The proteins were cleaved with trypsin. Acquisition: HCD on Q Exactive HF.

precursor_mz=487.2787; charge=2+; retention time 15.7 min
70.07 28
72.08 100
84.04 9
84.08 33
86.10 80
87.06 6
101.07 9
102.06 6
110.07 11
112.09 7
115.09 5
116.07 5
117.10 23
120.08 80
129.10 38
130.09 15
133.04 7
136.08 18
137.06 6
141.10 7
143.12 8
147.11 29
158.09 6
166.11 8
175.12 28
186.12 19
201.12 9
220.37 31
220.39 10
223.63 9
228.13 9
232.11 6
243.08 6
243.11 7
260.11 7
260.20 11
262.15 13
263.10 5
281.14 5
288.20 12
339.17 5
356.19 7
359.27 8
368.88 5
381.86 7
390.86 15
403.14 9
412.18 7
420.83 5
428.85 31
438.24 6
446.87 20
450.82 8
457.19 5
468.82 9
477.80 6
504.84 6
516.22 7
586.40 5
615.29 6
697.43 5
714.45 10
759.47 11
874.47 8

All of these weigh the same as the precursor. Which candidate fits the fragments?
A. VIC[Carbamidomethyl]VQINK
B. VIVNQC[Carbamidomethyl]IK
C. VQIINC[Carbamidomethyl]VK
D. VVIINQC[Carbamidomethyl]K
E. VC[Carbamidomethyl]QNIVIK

E, peptide VC[Carbamidomethyl]QNIVIK.

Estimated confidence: near certain
Peaks accounted for:
y1: 147.11
y2: 260.20
y3: 359.27
y5: 586.40
y6: 714.45
y7: 874.47
b2: 260.11
b5: 615.29
y1-H2O: 129.10
y1-NH3: 130.09
y6-NH3: 697.43
a2: 232.11
QNI internal: 356.19
C[Carbamidomethyl]QN internal: 403.14
C[Carbamidomethyl]QNI internal: 516.22
imm. V: 72.08
imm. Q-NH3: 84.04
imm. K-NH3: 84.08
imm. L/I: 86.10
imm. N: 87.06
imm. Q: 101.07
imm. C(cam): 133.04